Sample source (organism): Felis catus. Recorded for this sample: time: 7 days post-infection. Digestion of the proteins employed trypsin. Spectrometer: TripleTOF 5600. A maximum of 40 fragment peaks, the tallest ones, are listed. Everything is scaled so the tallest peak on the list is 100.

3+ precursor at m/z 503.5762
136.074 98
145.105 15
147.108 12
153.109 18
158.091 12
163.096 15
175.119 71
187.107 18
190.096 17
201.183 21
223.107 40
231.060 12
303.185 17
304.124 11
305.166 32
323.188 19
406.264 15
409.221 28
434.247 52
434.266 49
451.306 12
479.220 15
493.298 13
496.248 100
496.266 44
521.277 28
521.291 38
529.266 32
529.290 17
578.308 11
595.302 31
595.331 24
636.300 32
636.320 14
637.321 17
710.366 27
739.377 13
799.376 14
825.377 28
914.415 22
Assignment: [+304.2054]-ESYDDVSSFR
Certainty: confident
Formula: C58[13C]7H97N16[15N]O24
Error: -2.0 ppm
Bond coverage: 8 of 9
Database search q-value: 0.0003
Organism: Felis catus
What each peak is: y1 (175.119), y3 (409.221), y4 (496.248), y5 (595.331), y7 (825.377), b1 (434.247), b2 (521.291), b4 (799.376), b5 (914.415), y1-NH3 (158.091), y2-NH3 (305.166), y4-NH3 (479.220), a1 (406.264), a2 (493.298), int VS (187.107), int DD (231.060), imm Y (136.074)